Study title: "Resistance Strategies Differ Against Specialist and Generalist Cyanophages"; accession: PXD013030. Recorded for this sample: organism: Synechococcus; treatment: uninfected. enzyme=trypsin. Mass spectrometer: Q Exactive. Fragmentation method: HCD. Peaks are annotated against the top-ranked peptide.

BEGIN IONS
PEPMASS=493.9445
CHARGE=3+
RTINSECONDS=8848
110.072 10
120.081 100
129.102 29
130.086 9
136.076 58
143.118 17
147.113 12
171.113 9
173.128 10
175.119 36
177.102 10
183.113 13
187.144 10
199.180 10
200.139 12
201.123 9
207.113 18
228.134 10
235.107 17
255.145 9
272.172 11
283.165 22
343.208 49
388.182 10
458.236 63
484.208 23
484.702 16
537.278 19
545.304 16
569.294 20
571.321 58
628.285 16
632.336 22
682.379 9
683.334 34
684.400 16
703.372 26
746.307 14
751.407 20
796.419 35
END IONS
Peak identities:
* 175.119 = y1 +R
* 272.172 = y2 +P
* 343.208 = y3 +A
* 458.236 = y4 +D
* 571.321 = y5 +L
* 684.400 = y6 +L
* 228.134 = b2 +[+57.0215]-GI
* 683.334 = b6
* 796.419 = b7 +I
* 255.145 = y2-NH3
* 200.139 = a2
Candidates:
  [+57.0215]-GIKPDDILLDAPR (0.40)
  GIK[+57.0215]PDDILLDAPR (0.15)
  GIKPDD[+57.0215]ILLDAPR (0.05)
  GIKPD[+57.0215]DILLDAPR (0.05)
Observed mass: 1478.812 Da